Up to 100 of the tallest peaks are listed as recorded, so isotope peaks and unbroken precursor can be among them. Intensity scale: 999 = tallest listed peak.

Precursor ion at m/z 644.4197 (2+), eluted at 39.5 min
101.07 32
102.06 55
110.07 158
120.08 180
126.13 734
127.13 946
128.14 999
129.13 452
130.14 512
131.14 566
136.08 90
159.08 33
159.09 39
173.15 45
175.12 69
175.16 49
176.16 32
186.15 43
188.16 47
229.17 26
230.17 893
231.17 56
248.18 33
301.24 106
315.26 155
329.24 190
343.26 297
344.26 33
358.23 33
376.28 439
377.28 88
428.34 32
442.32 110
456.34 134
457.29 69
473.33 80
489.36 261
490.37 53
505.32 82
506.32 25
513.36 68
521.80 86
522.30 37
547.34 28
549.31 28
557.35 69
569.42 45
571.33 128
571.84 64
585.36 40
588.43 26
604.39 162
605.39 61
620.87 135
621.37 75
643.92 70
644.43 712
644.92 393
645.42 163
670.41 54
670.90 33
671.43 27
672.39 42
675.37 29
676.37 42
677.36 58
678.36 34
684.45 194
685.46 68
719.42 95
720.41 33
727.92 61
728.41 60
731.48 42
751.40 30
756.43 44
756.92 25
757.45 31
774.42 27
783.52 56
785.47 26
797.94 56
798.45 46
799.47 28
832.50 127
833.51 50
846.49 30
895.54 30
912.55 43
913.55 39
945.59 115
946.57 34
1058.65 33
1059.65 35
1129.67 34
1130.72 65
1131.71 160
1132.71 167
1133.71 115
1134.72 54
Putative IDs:
1) (+229.16)-LILDVEK(+229.16) - confident
Precursor error: +2.6 ppm | Share of listed intensity explained: 57% | Source protein: Synaptic vesicle membrane protein VAT-1 homolog-like (VAT1L, Q9HCJ6) | Protein positions: 376-382 | Protein's organism: Homo sapiens
Identified fragments: imm. E = 102.06 | tag reporter = 126.13 | tag reporter = 127.13 | tag reporter = 128.14 | tag reporter = 129.13 | tag reporter = 130.14 | tag reporter = 131.14 | tag ion = 230.17 | tag ion 13C = 231.17 | a1 = 315.26 | b1 = 343.26 | b1 13C = 344.26 | y1 = 376.28 | y1 13C = 377.28 | a2 = 428.34 | b2 = 456.34 | y2 = 505.32 | y2 13C = 506.32 | b3 = 569.42 | y3 = 604.39 | y3 13C = 605.39 | b4 = 684.45 | b4 13C = 685.46 | y4 = 719.42 | b5 = 783.52 | y5 = 832.50 | y5 13C = 833.51 | y6 = 945.59

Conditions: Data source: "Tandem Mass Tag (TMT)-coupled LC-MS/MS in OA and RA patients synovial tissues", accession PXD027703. organism=Homo sapiens. Sample details: run type: fraction series; material: synovial tissue; mixed groups: rheumatoid arthritis pools and osteoarthritis pools; extract: high pH reversed-phase peptide fraction. Digestion of the proteins employed trypsin. MS/MS on Q Exactive, fragmentation by HCD.